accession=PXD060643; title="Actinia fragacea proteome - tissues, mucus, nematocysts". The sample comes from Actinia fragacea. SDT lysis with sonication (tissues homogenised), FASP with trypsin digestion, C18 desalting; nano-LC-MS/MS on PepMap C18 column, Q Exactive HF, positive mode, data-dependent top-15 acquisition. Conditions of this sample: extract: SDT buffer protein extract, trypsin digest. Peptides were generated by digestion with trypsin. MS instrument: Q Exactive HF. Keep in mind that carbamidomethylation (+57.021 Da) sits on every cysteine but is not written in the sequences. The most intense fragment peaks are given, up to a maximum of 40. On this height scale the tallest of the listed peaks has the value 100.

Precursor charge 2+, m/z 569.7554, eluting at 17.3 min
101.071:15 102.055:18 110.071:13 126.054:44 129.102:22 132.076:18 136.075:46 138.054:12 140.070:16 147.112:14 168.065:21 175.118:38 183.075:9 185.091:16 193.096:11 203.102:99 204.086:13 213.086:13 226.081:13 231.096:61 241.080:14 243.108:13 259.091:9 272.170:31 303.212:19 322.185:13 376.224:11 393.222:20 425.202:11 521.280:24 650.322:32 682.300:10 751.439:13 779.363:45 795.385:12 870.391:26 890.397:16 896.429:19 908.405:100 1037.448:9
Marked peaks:
  908.405 y7
  203.102 a2
  231.096 b2
  779.363 y6
  175.118 y1
  650.322 y5
  521.280 y4
  393.222 y3
  102.055 immonium E
  890.397 y7-H2O
  101.071 immonium Q
  241.080 int. EE-H2O
  213.086 b2-H2O
  322.185 y2
  1037.448 y8
  259.091 int. EE
Proposed sequence: TEEEEQAFR (0.99)
Modifications: none; Share of listed intensity explained: 55%; Observed mass: 1137.496 Da